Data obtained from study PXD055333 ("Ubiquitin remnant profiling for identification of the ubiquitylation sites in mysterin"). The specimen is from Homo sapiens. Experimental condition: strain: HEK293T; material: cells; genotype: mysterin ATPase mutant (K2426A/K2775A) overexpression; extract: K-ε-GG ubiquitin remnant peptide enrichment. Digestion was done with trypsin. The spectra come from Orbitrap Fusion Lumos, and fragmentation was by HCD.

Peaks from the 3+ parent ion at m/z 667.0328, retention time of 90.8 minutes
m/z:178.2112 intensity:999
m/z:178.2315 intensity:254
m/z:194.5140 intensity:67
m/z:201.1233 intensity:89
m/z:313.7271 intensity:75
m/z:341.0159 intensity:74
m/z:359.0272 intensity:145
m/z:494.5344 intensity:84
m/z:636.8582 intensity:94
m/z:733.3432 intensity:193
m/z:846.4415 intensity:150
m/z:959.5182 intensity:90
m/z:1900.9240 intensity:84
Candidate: EVTLGQVAK(gg)LLEAETQR - probable, 90%
Mods: a diglycine remnant of ubiquitin on K9 | Chemical formula: C85H147N25O30 | Calculated monoisotopic mass: 1998.0746 Da | Precursor mass error: +1.0 ppm | Bond coverage: 4 of 16 | Protein: Epiplakin (EPPK1, P58107) | Species: Homo sapiens | Measured neutral mass: 1998.077 Da
Peak identities:
ion	m/z
y6	733.3432
y7	846.4415
y10^2	636.8582
y8	959.5182
a2	201.1233